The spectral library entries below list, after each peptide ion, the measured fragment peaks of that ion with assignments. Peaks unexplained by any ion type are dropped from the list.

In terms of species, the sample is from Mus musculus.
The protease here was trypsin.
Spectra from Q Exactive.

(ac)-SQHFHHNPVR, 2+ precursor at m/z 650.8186
pk 101.071 98 "Q immonium"
pk 110.071 1000 "H immonium"
pk 169.133 59 "PV-CO internal"
pk 175.119 535 "y1"
pk 197.129 82 "PV internal"
pk 212.103 57 "NP internal"
pk 240.098 128 "b2-H2O"
pk 252.109 194 "HN internal"
pk 257.139 96 "HF-CO internal"
pk 275.125 99 "HH internal"
pk 285.135 219 "HF internal"
pk 311.171 77 "NPV internal"
pk 354.213 95 "y3-NH3"
pk 367.173 181 "a3"
pk 371.240 346 "y3"
pk 377.155 75 "b3-H2O"
pk 389.167 84 "HHN internal"
pk 395.167 563 "b3"
pk 468.258 153 "y4-NH3"
pk 485.284 301 "y4"
pk 536.233 124 "FHHN internal"
pk 542.236 246 "b4"
pk 605.314 67 "y5-NH3"
pk 622.341 426 "y5"
pk 679.295 141 "b5"
pk 759.401 648 "y6"
pk 889.446 91 "y7-NH3"
pk 906.468 470 "y7"
pk 1043.531 161 "y8"
Confidence: very high, 99%

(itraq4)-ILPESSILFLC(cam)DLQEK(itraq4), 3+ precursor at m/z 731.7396
pk 120.081 770 "F immonium"
pk 133.043 102 "C(cam) immonium"
pk 145.109 179 "cleaved tag"
pk 201.124 59 "SI internal"
pk 227.103 81 "PE internal"
pk 233.165 241 "LF-CO internal"
pk 258.193 143 "b1"
pk 261.160 146 "LF internal"
pk 274.122 57 "LC(cam) internal"
pk 276.065 277 "C(cam)D internal"
pk 291.215 931 "y1"
pk 314.135 79 "PES internal"
pk 371.278 734 "b2"
pk 389.149 269 "LC(cam)D internal"
pk 401.167 60 "PESS internal"
pk 402.247 258 "y2-H2O"
pk 420.258 610 "y2"
pk 514.250 67 "PESSI internal"
pk 530.307 182 "y3-H2O"
pk 531.290 425 "y3-NH3"
pk 536.218 46 "FLC(cam)D internal"
pk 548.317 305 "y3"
pk 597.373 251 "b4"
pk 627.332 67 "PESSIL internal"
pk 661.401 511 "y4"
pk 666.396 201 "b5-H2O"
pk 684.406 201 "b5"
pk 743.443 54 "a6"
pk 753.427 1000 "b6-H2O"
pk 759.402 48 "y5-NH3"
pk 771.438 668 "b6"
pk 776.429 383 "y5"
pk 856.528 66 "a7"
pk 866.512 618 "b7-H2O"
pk 884.523 398 "b7"
pk 918.447 63 "y6-H2O"
pk 919.435 108 "y6-NH3"
pk 936.459 644 "y6"
pk 997.606 361 "b8"
pk 1049.543 295 "y7"
pk 1196.612 171 "y8"
Confidence: very high, 99%

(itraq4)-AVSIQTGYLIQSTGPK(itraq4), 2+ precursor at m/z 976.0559
pk 136.076 217 "Y immonium"
pk 145.108 384 "cleaved tag"
pk 188.151 338 "a1"
pk 216.146 698 "b1"
pk 230.113 57 "QT internal"
pk 242.149 53 "IQ internal"
pk 274.187 104 "y1-NH3"
pk 287.136 51 "QTG internal"
pk 287.220 226 "a2"
pk 291.215 346 "y1"
pk 304.128 44 "TGY-H2O internal"
pk 315.214 465 "b2"
pk 322.140 179 "TGY internal"
pk 334.176 65 "GYL internal"
pk 370.257 47 "y2-H2O"
pk 374.252 123 "a3"
pk 384.237 1000 "b3-H2O"
pk 388.267 752 "y2"
pk 402.247 726 "b3"
pk 435.222 66 "TGYL internal"
pk 445.288 743 "y3"
pk 487.337 122 "a4"
pk 497.320 457 "b4-H2O"
pk 515.333 155 "b4"
pk 546.337 353 "y4"
pk 633.367 396 "y5"
pk 643.387 273 "b5"
pk 743.418 113 "y6-H2O"
pk 744.397 227 "y6-NH3"
pk 761.428 179 "y6"
pk 801.461 139 "b7"
pk 874.513 174 "y7"
pk 964.525 53 "b8"
Confidence: very high, 99%

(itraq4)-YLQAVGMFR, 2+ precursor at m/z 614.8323
pk 120.081 457 "F immonium"
pk 136.076 163 "Y immonium"
pk 145.108 774 "cleaved tag"
pk 158.092 121 "y1-NH3"
pk 175.119 515 "y1"
pk 280.178 184 "a1"
pk 305.161 291 "y5 2+"
pk 308.173 465 "b1"
pk 421.258 141 "b2"
pk 510.249 245 "y4"
pk 549.317 339 "b3"
pk 609.318 259 "y5"
pk 620.354 274 "b4"
pk 680.355 534 "y6"
pk 776.443 171 "b6"
pk 791.388 203 "y7-NH3"
pk 808.414 599 "y7"
pk 921.498 1000 "y8"
Confidence: very high, 99%